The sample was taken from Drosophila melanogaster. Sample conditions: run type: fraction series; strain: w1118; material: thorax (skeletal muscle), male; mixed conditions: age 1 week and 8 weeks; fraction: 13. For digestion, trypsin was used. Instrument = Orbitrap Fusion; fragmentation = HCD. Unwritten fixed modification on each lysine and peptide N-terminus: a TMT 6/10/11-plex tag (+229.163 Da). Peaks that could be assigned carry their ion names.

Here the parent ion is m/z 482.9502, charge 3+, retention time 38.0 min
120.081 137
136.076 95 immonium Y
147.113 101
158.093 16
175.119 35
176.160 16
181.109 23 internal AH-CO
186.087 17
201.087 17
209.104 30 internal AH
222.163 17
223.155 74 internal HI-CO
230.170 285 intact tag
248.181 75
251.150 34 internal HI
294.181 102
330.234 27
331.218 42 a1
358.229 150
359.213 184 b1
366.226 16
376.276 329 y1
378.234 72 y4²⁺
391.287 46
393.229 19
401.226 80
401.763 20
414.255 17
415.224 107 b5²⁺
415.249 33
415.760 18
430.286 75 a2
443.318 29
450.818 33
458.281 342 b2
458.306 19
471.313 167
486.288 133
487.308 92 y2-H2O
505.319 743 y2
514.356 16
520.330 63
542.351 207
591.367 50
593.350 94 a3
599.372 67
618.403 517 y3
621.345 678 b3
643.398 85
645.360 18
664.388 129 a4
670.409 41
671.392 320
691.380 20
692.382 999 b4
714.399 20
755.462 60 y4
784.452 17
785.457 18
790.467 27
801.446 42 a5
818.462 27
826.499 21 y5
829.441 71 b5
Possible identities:
1. EVYAHIEK [almost certain]
Formula: C61[13C]8H109N13[15N]2O18
Calculated mass: 1445.8284 Da
Mass error: +0.2 ppm
Explained intensity: 69%
Neutral mass: 1445.829 Da